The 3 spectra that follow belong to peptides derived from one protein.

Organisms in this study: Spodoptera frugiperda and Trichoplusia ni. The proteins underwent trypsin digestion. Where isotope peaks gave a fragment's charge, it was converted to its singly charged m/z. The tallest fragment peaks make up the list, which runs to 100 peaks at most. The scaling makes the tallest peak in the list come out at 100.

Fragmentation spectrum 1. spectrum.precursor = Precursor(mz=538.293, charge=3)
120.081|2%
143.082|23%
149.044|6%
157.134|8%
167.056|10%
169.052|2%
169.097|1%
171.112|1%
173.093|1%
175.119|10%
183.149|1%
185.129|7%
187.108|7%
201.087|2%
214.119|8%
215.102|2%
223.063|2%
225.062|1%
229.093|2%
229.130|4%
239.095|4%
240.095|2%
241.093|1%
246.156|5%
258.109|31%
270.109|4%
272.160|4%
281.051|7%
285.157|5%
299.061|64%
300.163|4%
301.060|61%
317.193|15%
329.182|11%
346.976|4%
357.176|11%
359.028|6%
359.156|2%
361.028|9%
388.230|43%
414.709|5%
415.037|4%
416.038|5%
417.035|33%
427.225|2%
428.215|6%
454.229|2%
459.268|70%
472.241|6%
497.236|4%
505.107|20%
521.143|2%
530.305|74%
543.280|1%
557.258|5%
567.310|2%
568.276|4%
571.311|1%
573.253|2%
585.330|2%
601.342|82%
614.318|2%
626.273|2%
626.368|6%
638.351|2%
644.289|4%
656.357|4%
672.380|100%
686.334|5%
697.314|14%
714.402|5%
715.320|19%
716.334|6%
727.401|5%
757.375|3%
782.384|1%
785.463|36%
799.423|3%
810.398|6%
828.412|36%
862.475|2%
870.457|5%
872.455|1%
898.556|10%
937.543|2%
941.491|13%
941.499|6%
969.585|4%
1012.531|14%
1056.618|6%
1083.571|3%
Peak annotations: {"y_1+ +R": 175.12, "y_2+ +A": 246.16, "y_3+ +A": 317.19, "y_4+ +A": 388.23, "y_5+ +A": 459.27, "y_6+ +A": 530.31, "y_7+ +A": 601.34, "y_8+ +A": 672.38, "y_9+ +L": 785.46, "y_10+ +L": 898.56, "y_11+ +A": 969.59, "y_12+ +S": 1056.62, "b_2+ +AA": 143.08, "b_3+ +D": 258.11, "b_4+ +V": 357.18, "b_5+ +A": 428.22, "b_6+ +E": 557.26, "b_7+ +S": 644.29, "b_8+ +A": 715.32, "b_9+ +L": 828.41, "b_10+ +L": 941.49, "b_11+ +A": 1012.53, "b_12+ +A": 1083.57, "y_2-NH3+": 229.13, "y_3-NH3+": 300.16, "b_3-H2O+": 240.10, "b_7-H2O+": 626.27, "b_8-H2O+": 697.31, "b_9-H2O+": 810.40, "a_4+": 329.18, "internal AL-CO": 157.13, "internal VA": 171.11, "internal AE-CO": 173.09, "internal AL": 185.13, "internal DV-CO": 187.11, "internal AE": 201.09, "internal AAA": 214.12, "internal DV": 215.10, "internal SAL": 272.16, "internal AAAA": 285.16, "internal AESA": 359.16}
Peptide call: AADVAESALLAAAAAAAR
Reliability: 99%

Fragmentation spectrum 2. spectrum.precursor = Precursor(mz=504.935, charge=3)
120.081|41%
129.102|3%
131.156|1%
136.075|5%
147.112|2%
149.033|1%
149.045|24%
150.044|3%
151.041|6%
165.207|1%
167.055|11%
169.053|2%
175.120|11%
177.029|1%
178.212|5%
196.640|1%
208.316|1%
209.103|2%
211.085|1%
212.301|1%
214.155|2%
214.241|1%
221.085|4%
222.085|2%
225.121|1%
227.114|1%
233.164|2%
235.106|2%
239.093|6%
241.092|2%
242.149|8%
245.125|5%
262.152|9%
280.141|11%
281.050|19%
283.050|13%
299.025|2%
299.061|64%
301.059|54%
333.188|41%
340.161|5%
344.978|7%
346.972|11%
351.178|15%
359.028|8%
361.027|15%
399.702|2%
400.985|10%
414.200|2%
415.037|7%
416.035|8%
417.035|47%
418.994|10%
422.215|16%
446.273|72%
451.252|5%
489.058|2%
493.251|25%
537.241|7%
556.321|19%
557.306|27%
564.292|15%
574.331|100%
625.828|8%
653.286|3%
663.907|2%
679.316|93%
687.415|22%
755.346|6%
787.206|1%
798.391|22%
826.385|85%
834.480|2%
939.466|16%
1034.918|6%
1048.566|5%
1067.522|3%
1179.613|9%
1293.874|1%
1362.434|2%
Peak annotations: {"y_1+ +R": 175.12, "y_2+ +S": 262.15, "y_3+ +A": 333.19, "y_4+ +L": 446.27, "y_5+ +Q": 574.33, "y_6+ +L": 687.42, "y_7+ +F": 834.48, "b_3+ +AAH": 280.14, "b_4+ +A": 351.18, "b_5+ +A": 422.22, "b_6+ +A": 493.25, "b_7+ +A": 564.29, "b_8+ +D": 679.32, "b_8++": 340.16, "b_9+ +F": 826.39, "b_10+ +L": 939.47, "b_11+ +Q": 1067.52, "y_2-NH3+": 245.13, "y_5-H2O+": 556.32, "y_5-NH3+": 557.31, "a_9+": 798.39, "internal AH": 209.10, "internal LQ-CO": 214.16, "internal LQ": 242.15, "imm F": 120.08}
Peptide call: AAHAAAADFLQLASR
Reliability: 99%

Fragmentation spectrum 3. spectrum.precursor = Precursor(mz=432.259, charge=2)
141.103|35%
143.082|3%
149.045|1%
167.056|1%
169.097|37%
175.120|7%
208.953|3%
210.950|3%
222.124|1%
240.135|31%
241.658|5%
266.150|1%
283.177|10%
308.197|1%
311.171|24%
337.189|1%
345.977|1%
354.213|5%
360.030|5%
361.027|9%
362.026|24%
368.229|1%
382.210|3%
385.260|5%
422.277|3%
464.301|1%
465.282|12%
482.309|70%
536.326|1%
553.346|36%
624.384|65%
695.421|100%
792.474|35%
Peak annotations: {"y_1+ +R": 175.12, "y_3+ +PL": 385.26, "y_4+ +P": 482.31, "y_4++": 241.66, "y_5+ +A": 553.35, "y_6+ +A": 624.38, "y_7+ +A": 695.42, "y_8+ +P": 792.47, "b_2+ +AP": 169.10, "b_3+ +A": 240.14, "b_4+ +A": 311.17, "b_5+ +A": 382.21, "y_3-NH3+": 368.23, "y_4-H2O+": 464.30, "y_4-NH3+": 465.28, "b_3-H2O+": 222.12, "a_2+": 141.10, "a_4+": 283.18, "a_5+": 354.21, "internal AA": 143.08, "internal APP": 266.15, "internal PPL": 308.20, "internal AAPP": 337.19}
Peptide call: APAAAPPLR
Reliability: 99%

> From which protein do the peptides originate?
Uncharacterized protein LOC113506598 (LOC113506598, A0A7E5WYH3, Trichoplusia ni).

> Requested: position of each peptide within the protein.
AAHAAAADFLQLASR (376-390), AADVAESALLAAAAAAAR (427-444), APAAAPPLR (445-453).

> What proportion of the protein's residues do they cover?
Of 908 residues, they cover 42 (5%).